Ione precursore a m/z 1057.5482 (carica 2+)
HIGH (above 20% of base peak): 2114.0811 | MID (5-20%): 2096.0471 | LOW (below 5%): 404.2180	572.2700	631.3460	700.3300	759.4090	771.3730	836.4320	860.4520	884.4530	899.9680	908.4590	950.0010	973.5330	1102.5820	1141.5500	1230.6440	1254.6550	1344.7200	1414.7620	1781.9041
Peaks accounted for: 404.2180 is y3+, 572.2700 is b5+, 631.3460 is y5+, 700.3300 is b6+, 759.4090 is y6+, 771.3730 is b7+, 860.4520 is y7+, 884.4530 is b8+, 899.9680 is y15++, 973.5330 is y8+, 1102.5820 is y9+, 1141.5500 is b10+, 1230.6440 is y10+, 1254.6550 is b11+, 1414.7620 is y12+, 1781.9041 is y15-NH3+, 2114.0811 is parent+
Shortlist:
* SEVQQQALQELTQNLQEK: secure
Mods: none; Elemental formula: C88H148N26O34; Matched intensity: 89%; Cleavages seen: 11 of 17; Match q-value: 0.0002; Precursor neutral mass: 2113.082 Da

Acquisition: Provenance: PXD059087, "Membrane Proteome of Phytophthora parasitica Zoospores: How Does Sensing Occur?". Species sampled: Phytophthora nicotianae. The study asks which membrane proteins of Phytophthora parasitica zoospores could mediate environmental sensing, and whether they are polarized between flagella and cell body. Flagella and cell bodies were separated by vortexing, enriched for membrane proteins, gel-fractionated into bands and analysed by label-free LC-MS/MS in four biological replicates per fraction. Recorded for this sample: material: zoospore flagella membrane fraction; time: zoospore stage; medium: V8 liquid medium, then 2% water agar for 7 days, zoospores released in water; extract: membrane-enriched (Mem-PER), SDS-PAGE gel band in-gel tryptic digest. The protease used was trypsin. Tandem mass spectra were obtained on timsTOF Pro.